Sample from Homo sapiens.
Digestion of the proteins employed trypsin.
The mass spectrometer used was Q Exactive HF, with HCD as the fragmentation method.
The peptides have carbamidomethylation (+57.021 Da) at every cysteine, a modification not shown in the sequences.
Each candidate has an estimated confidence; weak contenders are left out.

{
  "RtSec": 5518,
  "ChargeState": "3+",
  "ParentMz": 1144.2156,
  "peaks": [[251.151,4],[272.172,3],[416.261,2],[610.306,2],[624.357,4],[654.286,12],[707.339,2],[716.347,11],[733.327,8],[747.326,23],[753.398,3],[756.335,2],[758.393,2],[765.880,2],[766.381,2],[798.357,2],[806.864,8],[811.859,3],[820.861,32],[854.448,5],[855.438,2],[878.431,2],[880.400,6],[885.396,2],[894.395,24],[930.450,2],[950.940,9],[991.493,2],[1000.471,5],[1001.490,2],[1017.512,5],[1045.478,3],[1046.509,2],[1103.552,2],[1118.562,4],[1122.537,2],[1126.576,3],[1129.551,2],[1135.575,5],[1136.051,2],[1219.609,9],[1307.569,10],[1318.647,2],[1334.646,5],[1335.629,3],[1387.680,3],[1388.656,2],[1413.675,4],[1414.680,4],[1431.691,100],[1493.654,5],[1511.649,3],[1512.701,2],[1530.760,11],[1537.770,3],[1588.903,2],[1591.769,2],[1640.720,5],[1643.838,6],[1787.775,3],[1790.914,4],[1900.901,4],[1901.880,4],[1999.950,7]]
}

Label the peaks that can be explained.
251.151 b2
416.261 y4
610.306 y11^2+
624.357 y6
654.286 b11^2+
707.339 y13-18^2+
716.347 y13^2+
747.326 b12^2+
753.398 y7
758.393 b6
765.880 y14^2+
766.381 y14^2+ isotope
811.859 b13-18^2+
820.861 b13^2+
854.448 y8
885.396 b14-18^2+
894.395 b14^2+
930.450 b8
950.940 b15^2+
1000.471 b16^2+
1017.512 y9
1045.478 b9
1118.562 y10
1219.609 y11
1307.569 b11
1334.646 y12
1413.675 y13-18
1414.680 y13-17
1431.691 y13
1493.654 b12
1530.760 y14
1640.720 b13
1643.838 y15
1787.775 b14
1790.914 y16
1999.950 b16

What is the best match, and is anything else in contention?
HLLEQHGDDFDWFFLVPDTTYTEAHGLAR - very high

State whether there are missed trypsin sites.
No site was missed.